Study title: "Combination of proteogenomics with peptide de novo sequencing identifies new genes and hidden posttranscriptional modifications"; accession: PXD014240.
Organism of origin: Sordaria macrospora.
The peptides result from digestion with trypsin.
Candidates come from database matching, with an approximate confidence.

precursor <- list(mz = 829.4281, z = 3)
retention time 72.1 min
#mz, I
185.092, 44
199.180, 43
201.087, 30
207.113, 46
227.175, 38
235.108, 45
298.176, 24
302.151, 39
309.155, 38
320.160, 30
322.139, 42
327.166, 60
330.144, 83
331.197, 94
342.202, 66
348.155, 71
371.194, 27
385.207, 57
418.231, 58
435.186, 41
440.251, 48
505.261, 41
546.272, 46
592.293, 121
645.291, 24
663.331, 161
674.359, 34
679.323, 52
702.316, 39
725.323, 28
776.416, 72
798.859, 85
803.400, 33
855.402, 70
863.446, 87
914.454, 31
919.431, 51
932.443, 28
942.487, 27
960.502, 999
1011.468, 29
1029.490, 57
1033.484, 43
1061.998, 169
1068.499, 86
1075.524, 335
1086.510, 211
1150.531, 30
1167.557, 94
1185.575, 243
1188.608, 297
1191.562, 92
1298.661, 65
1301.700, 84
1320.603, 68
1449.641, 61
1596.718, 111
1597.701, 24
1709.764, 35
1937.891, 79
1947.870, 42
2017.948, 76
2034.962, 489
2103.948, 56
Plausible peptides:
1. IGVDVGGTNTDGVILDPSLASSSPSK: confident, 99%
Calculated monoisotopic mass: 2485.2548 Da; Precursor mass error: +3.1 ppm; Backbone bonds with an ion: 15 of 25; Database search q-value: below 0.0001; From protein: Hydantoinase (SMACR_01476, A0A8S8ZRW5); Position in protein: 12-37; Protein's organism: Sordaria macrospora; Observed mass: 2485.262 Da; Residues the ladder does not order: I1-D4, V5-T10, P24-K26
Matched peaks:
185.092 internal PS
199.180 internal IL-CO
227.175 internal IL
298.176 internal PSL
331.197 y3
342.202 internal ILD
371.194 internal GVDV
385.207 b4
418.231 y4
505.261 y5
592.293 y6
663.331 y7
776.416 y8
863.446 y9
914.454 b10
942.487 y10-H2O
960.502 y10
1011.468 b11-H2O
1029.490 b11
1068.499 b12-H2O
1075.524 y11
1086.510 b12
1167.557 b13-H2O
1185.575 b13
1188.608 y12
1298.661 b14
1301.700 y13